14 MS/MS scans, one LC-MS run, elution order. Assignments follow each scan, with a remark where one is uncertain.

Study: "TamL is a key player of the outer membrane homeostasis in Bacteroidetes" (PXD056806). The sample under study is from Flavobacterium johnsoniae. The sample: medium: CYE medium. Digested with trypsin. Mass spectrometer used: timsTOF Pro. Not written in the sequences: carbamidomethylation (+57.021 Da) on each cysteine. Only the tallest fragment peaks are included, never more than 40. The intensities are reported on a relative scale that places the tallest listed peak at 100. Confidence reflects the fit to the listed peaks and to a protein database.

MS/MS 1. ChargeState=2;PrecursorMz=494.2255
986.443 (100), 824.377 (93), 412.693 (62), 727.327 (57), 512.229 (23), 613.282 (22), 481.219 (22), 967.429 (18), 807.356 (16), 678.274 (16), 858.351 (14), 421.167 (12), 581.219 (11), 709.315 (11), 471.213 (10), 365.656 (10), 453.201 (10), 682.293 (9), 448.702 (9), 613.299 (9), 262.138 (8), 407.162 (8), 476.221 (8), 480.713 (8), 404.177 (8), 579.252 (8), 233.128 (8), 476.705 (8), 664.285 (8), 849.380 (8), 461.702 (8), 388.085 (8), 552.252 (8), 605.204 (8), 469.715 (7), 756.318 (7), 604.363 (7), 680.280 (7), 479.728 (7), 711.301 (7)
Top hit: YPNTSYDK
Confidence: almost certain
Alternatives: none close
Matched intensity: 48% | Backbone bonds with an ion: 5 of 7 | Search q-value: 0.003 | Precursor neutral mass: 986.436 Da | Order not shown by the fragments: S5-Y6, D7-K8
What each peak is: 262.138 y2, 512.229 y4, 613.282 y5, 727.327 y6, 824.377 y7, 412.693 y7^2, 476.221 b4, 709.315 y6-H2O, 807.356 y7-NH3, 404.177 y7-NH3^2, 233.128 a2, 678.274 internal PNTSYD

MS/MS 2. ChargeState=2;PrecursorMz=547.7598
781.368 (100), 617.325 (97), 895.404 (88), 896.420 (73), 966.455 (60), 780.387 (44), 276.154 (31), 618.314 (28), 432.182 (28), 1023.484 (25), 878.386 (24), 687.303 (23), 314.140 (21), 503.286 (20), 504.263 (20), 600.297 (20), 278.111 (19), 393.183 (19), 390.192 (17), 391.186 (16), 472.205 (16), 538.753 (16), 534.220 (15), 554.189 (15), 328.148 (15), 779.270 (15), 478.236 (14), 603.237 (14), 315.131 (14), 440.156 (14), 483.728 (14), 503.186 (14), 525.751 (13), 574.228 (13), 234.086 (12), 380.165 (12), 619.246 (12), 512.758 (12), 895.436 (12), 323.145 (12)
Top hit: AGAN[Deamidated]YNINEK
Confidence: about even
Alternatives: AGANYNIN[Deamidated]EK - less likely; AGANYN[Deamidated]INEK - less likely
Species: Flavobacterium johnsoniae | Precursor neutral mass: 1093.505 Da
What each peak is (top candidate): 276.154 y2, 390.192 y3, 503.286 y4, 617.325 y5, 780.387 y6, 895.404 y7, 966.455 y8, 483.728 y8^2, 1023.484 y9, 315.131 b4, 600.297 y5-NH3, 878.386 y7-NH3, 574.228 b6-H2O, 687.303 b7-H2O, 538.753 precursor-H2O^2, 278.111 internal YN

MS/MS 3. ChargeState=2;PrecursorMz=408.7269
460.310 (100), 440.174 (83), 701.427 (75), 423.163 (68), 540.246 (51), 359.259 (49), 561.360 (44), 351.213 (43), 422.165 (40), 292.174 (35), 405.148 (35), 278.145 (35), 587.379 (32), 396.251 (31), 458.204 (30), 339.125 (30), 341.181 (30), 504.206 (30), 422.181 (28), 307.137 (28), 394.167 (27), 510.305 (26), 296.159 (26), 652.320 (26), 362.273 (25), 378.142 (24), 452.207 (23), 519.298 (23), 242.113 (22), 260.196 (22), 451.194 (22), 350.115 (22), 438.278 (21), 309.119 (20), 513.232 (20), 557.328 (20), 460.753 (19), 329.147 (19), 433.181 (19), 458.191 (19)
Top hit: DGT[Dehydrated]TTVLK
Confidence: more likely than not
Alternatives: D[Dehydrated]GTTTVLK - less likely
Precursor neutral mass: 815.439 Da
What each peak is (top candidate): 260.196 y2, 359.259 y3, 460.310 y4, 561.360 y5, 701.427 y7, 351.213 y7^2, 458.191 b5, 339.125 b4-H2O, 440.174 b5-H2O, 652.320 b7-H2O, 242.113 internal GT[Dehydrated]T

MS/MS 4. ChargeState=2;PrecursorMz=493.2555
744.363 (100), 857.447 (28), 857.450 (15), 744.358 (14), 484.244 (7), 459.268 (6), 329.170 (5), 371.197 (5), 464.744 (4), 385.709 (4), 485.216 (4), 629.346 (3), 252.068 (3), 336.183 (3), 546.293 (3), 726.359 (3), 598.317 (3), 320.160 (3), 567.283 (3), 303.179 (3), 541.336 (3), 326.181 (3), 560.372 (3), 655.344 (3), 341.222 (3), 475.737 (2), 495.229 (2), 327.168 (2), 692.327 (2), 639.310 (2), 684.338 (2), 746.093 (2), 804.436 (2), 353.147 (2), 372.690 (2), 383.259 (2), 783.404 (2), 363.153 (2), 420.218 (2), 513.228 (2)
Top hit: GALDT[Dehydrated]SGVAGR
Confidence: more likely than not
Alternatives: GALD[Dehydrated]TSGVAGR - less likely; GALDTS[Dehydrated]GVAGR - less likely
Species: Flavobacterium johnsoniae | Precursor neutral mass: 984.496 Da
What each peak is (top candidate): 303.179 y3, 459.268 y5, 546.293 y6, 629.346 y7, 744.363 y8, 372.690 y8^2, 857.447 y9, 464.744 y10^2, 726.359 y8-H2O, 420.218 y9-H2O^2, 484.244 precursor-H2O^2, 327.168 internal T[Dehydrated]SGV

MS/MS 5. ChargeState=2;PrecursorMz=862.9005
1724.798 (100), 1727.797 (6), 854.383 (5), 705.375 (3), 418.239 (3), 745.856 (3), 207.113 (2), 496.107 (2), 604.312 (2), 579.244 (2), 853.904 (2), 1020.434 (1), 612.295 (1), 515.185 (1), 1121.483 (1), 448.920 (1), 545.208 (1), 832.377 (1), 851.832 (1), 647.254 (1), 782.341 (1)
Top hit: AYNNSGGENITWN[Deamidated]RK
Confidence: more likely than not
Alternatives: AYNNSGGENITWNR[Deamidated]K - less likely
Precursor neutral mass: 1723.786 Da
What each peak is (top candidate): 418.239 y3, 604.312 y4, 705.375 y5, 745.856 y13^2, 1020.434 b10, 1121.483 b11, 647.254 b7-NH3, 207.113 a2, 853.904 precursor-H2O^2, 854.383 precursor-NH3^2, 1724.798 precursor

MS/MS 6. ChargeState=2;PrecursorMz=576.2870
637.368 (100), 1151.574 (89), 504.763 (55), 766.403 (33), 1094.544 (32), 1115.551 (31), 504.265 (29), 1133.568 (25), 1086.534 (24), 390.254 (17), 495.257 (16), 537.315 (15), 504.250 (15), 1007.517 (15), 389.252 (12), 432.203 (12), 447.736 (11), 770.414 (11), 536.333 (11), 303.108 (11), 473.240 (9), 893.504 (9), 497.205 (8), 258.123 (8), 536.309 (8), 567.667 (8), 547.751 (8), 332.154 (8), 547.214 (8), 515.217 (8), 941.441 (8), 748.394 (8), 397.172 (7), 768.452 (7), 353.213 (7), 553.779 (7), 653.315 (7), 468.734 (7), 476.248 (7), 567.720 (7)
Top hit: GSGTT[Dehydrated]ETFTIR
Confidence: about even
Alternatives: GSGT[Dehydrated]TETFTIR - about even
Species: Flavobacterium johnsoniae | Precursor neutral mass: 1150.559 Da
What each peak is (top candidate): 389.252 y3, 536.309 y4, 637.368 y5, 766.403 y6, 1007.517 y9, 504.265 y9^2, 1094.544 y10, 515.217 b6, 748.394 y6-H2O, 495.257 y9-H2O^2, 497.205 b6-H2O, 1151.574 precursor

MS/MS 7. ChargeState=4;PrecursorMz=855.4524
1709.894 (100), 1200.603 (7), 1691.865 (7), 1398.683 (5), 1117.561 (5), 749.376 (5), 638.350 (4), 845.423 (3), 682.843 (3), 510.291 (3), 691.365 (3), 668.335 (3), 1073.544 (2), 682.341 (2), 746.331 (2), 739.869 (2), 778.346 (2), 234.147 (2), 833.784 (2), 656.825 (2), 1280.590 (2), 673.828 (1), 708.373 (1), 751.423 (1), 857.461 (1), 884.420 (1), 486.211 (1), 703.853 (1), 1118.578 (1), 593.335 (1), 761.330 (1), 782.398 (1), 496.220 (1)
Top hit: unassigned
Precursor neutral mass: 3417.780 Da

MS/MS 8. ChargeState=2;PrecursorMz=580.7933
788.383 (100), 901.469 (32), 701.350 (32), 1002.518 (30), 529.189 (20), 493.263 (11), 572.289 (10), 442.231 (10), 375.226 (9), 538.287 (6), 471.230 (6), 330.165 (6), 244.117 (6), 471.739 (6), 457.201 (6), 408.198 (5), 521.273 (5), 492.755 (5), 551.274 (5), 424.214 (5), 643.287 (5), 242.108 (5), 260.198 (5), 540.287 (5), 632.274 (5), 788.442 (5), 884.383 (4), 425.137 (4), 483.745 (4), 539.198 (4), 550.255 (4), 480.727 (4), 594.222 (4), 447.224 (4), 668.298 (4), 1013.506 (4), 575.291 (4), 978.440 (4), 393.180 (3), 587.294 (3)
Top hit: SATLSYYDIK
Confidence: almost certain
Alternatives: none close
Matched intensity: 60% | Backbone bonds with an ion: 7 of 9 | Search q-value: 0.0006 | Species: Flavobacterium johnsoniae | Precursor neutral mass: 1159.572 Da | Order not shown by the fragments: S1-A2, I9-K10
What each peak is: 260.198 y2, 375.226 y3, 538.287 y4, 701.350 y5, 788.383 y6, 901.469 y7, 1002.518 y8, 492.755 y8-H2O^2, 442.231 b5-H2O, 572.289 precursor-NH3^2

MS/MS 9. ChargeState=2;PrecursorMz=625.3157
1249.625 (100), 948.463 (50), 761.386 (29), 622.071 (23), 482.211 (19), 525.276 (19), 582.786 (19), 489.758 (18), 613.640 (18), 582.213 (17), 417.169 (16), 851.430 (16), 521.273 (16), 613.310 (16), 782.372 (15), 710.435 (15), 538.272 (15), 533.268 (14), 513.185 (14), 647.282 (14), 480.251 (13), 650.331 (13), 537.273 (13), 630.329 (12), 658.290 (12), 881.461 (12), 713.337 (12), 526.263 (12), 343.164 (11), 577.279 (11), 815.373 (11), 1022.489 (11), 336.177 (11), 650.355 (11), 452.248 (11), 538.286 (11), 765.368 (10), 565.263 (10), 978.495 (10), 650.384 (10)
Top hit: AGVDQ[Deamidated]QIGSAFR
Confidence: more likely than not
Alternatives: AGVDQQ[Deamidated]IGSAFR - less likely
Species: Flavobacterium johnsoniae | Precursor neutral mass: 1248.617 Da
What each peak is (top candidate): 480.251 y4, 537.273 y5, 650.355 y6, 1022.489 y9, 713.337 b7, 761.386 y7-NH3

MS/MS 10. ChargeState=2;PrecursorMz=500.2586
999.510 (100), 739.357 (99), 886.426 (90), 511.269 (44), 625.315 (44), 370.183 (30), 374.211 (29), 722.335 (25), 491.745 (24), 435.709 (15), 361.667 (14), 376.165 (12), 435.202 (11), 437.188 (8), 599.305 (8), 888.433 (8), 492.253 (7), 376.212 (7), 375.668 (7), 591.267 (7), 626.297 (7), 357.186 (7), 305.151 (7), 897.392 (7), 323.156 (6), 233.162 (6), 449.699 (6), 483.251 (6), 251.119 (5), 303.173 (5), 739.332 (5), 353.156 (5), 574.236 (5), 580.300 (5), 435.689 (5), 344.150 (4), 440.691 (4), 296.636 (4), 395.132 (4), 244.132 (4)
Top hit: IFNNHAQR
Confidence: almost certain
Alternatives: none close
Matched intensity: 78% | Backbone bonds with an ion: 6 of 7 | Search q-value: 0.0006 | Species: Flavobacterium johnsoniae | Precursor neutral mass: 998.503 Da | Order not shown by the fragments: Q7-R8
What each peak is: 303.173 y2, 374.211 y3, 511.269 y4, 625.315 y5, 739.357 y6, 370.183 y6^2, 886.426 y7, 626.297 b5, 722.335 y6-NH3, 361.667 y6-NH3^2, 435.202 y7-NH3^2, 357.186 b3-H2O, 233.162 a2, 491.745 precursor-NH3^2, 999.510 precursor, 437.188 internal NNHA

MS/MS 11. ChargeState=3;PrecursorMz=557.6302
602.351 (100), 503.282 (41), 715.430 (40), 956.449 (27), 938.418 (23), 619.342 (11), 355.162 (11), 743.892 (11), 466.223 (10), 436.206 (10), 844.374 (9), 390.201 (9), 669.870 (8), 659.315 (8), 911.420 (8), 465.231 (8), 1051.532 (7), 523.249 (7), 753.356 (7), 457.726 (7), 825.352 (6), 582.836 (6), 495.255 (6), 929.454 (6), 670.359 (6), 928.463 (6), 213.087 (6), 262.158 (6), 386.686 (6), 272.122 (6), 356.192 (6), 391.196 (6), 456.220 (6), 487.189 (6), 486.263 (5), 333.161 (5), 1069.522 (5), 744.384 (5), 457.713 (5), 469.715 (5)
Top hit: ANFTGT[Dehydrated]PDGLIVIENK
Confidence: less likely
Alternatives: ANFTGTPD[Dehydrated]GLIVIENK - less likely; ANFT[Dehydrated]GTPDGLIVIENK - less likely
Precursor neutral mass: 1669.869 Da
What each peak is (top candidate): 390.201 y3, 503.282 y4, 602.351 y5, 715.430 y6, 619.342 y12^2, 669.870 y13^2, 333.161 b3, 956.449 b10, 1069.522 b11, 486.263 y4-NH3, 825.352 b9-H2O, 938.418 b10-H2O, 1051.532 b11-H2O, 213.087 internal PD

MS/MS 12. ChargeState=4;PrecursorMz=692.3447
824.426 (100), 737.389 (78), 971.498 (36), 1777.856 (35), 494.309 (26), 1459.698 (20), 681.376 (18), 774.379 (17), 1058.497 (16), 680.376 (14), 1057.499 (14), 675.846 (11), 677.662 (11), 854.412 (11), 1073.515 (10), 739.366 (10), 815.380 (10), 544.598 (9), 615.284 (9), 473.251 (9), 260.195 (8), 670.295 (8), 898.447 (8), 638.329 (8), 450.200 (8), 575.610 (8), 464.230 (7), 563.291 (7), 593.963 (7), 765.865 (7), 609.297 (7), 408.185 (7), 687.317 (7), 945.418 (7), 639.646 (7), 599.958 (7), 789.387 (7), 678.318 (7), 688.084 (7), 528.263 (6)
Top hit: APFQNQEEIKFQSFTFSGGEPHIK
Confidence: highly likely
Alternatives: none close
Matched intensity: 63% | Backbone bonds with an ion: 9 of 23 | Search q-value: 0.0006 | Precursor neutral mass: 2765.350 Da | Order not shown by the fragments: A1-E7, E8-I9, K10-S13, F14-T15, G19-E20, P21-H22, I23-K24
What each peak is: 260.195 y2, 494.309 y4, 680.376 y6, 737.389 y7, 824.426 y8, 971.498 y9, 815.380 b7, 1057.499 b9, 774.379 b13^2, 898.447 b15^2, 528.263 y10-NH3^2, 765.865 b13-NH3^2, 1777.856 b15-H2O, 688.084 precursor-NH3^4, 1058.497 b9+i

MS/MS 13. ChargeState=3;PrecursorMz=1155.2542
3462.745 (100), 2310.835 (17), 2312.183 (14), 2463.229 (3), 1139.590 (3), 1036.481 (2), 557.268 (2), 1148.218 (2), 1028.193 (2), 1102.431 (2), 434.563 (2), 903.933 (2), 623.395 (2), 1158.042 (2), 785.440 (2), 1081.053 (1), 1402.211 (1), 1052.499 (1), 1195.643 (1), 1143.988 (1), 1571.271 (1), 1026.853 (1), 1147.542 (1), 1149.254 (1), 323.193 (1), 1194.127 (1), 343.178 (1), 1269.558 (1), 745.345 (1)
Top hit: TNGIFQTQADIDNYKNAAGVVIQPNAKPGDFR via the M+1 peak
Confidence: less likely
Alternatives: TN[Deamidated]GIFQTQADIDNYKNAAGVVIQPNAKPGDFR - less likely
Precursor neutral mass: 3462.741 Da (M+1 peak)
What each peak is (top candidate): 1194.127 y22^2, 1571.271 b30^2, 745.345 b7-NH3, 903.933 b16-NH3^2, 1052.499 b20-H2O^2, 1149.254 precursor-NH3^3, 3462.745 precursor

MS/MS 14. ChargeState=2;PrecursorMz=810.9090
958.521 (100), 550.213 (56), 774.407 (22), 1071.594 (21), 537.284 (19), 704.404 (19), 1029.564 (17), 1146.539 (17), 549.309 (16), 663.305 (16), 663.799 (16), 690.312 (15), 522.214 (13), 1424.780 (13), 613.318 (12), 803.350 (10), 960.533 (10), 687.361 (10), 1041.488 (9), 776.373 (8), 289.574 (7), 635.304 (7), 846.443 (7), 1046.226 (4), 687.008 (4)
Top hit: AEYDAILASVT[Dehydrated]DATAK
Confidence: less likely
Alternatives: AEYDAILASVTDAT[Dehydrated]AK - less likely; AEYDAILASVTD[Dehydrated]ATAK - less likely
Precursor neutral mass: 1619.803 Da
What each peak is (top candidate): 687.361 y7, 774.407 y8, 958.521 y10, 1071.594 y11, 550.213 b5, 663.305 b6, 776.373 b7, 635.304 a6